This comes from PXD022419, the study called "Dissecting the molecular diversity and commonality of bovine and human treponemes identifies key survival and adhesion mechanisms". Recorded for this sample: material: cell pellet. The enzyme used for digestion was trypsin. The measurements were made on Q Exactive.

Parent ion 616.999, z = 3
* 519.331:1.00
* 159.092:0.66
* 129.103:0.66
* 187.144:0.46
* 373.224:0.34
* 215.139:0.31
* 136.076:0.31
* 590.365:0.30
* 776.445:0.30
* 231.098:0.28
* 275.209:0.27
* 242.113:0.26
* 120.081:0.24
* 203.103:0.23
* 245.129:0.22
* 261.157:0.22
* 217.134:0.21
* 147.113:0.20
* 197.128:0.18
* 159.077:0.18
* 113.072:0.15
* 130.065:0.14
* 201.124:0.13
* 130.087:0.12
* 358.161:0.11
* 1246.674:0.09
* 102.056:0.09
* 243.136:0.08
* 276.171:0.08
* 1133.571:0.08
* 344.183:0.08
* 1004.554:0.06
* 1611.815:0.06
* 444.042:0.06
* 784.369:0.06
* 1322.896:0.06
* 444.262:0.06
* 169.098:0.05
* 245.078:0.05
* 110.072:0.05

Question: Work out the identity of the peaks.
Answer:
147.113 → y1 +K
275.209 → y2 +K
519.331 → y4 +PF
590.365 → y5 +A
776.445 → y6 +W
1004.554 → y8 +DI
1246.674 → y10 +LE
159.077 → b2 +AS
129.103 → y1-18
130.087 → y1-17
242.113 → b3-18
169.098 → int. AP
187.144 → int. TL-28
197.128 → int. TL-18
203.103 → int. TE-28
215.139 → int. TL
217.134 → int. PF-28
231.098 → int. TE
243.136 → int. EL
245.078 → int. ED
245.129 → int. PF
276.171 → int. FK
344.183 → int. LTE
358.161 → int. LED
373.224 → int. PFK
444.262 → int. APFK
102.056 → imm(E)
120.081 → imm(F)
159.092 → imm(W)

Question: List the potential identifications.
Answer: ASTLTELEDIWAPFKK (0.99)

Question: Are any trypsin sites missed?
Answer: Missed cleavages: 1; C-terminal to K15.

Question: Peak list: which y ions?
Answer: y1, y2, y4, y5, y6, y8 and y10.

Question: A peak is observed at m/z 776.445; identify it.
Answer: That peak, m/z 776.445, is y6: the last 6 residues (WAPFKK), charge 1+.